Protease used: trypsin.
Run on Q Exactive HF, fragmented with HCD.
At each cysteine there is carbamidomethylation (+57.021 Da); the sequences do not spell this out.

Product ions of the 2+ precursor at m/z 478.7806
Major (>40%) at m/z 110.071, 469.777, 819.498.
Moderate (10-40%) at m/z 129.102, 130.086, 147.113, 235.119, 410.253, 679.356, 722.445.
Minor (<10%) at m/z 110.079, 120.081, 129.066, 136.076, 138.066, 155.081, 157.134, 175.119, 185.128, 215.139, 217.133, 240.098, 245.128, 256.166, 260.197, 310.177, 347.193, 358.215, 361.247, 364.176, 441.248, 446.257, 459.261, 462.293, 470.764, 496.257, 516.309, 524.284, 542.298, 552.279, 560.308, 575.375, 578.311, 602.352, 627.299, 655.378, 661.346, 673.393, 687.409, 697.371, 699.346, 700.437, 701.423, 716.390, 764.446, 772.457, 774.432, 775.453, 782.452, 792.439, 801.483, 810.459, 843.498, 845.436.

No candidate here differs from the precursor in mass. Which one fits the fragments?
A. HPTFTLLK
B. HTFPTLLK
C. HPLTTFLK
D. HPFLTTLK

The peptide is HPFLTTLK (D). Per candidate, the matched b and y ions number 8 for A, 6 for B, 8 for C and 11 for D.

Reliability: 99%
Peak assignments:
110.07,immonium H
120.08,immonium F
129.10,y1-H2O
130.09,y1-NH3
147.11,y1
215.14,int(LT)
217.13,int(PF-CO)
235.12,b2
245.13,int(PF)
260.20,y2
358.22,int(PFL)
361.25,y3
364.18,b3-H2O
410.25,y7++
459.26,int(PFLT)
462.29,y4
469.78,p-H2O++
560.31,int(PFLTT)
575.38,y5
578.31,b5-H2O
673.39,int(PFLTTL)
679.36,b6-H2O
697.37,b6
722.45,y6
782.45,a7
792.44,b7-H2O
801.48,y7-H2O
810.46,b7
819.50,y7
Further peaks fit a co-eluting peptide: LAAVGVVAEK (2+, m/z 478.79): b2 185.13, b3 256.17, y3 347.19, y6 602.35, y7 701.42, y8 772.46, y9 843.50